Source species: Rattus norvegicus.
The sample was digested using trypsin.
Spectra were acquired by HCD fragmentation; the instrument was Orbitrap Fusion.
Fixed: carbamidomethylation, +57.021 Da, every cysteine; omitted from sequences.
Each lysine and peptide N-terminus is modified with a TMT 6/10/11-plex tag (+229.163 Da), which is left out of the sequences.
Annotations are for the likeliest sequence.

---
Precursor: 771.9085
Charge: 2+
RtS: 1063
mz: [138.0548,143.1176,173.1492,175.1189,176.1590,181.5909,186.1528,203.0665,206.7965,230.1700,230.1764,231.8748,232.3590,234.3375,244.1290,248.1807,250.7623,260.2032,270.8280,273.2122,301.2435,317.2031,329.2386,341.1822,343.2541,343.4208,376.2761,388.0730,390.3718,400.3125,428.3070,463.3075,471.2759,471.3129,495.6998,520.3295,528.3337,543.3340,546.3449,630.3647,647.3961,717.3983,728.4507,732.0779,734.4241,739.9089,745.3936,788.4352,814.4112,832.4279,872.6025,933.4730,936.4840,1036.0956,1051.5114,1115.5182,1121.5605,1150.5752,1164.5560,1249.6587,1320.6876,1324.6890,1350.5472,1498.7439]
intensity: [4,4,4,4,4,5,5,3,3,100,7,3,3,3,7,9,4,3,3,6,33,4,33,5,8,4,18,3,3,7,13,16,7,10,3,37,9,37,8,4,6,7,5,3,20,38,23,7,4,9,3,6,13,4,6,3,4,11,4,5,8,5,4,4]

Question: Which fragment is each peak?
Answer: y1 376.2761, y2 463.3075, y8 1115.5182, b1 329.2386, b2 428.3070, b3 543.3340, b4 630.3647, b5 745.3936, b6 832.4279, b7 933.4730, y3-CH4SO 546.3449, y4-CH4SO 647.3961, y5-CH4SO 734.4241, y7-CH4SO 936.4840, y8-CH4SO 1051.5114, y9-CH4SO 1150.5752, b6-H2O 814.4112, a1 301.2435, a2 400.3125, a5 717.3983, p-CH4SO++ 739.9089, whole tag 230.1700

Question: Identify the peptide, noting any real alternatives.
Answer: VVDSDSTM(ox)SK
Confidence: near certain, 99%

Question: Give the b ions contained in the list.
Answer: b1, b2, b3, b4, b5, b6 and b7.

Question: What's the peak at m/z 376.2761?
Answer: The ion observed at m/z 376.2761 is y1. It represents the last residue (K), charge 1+.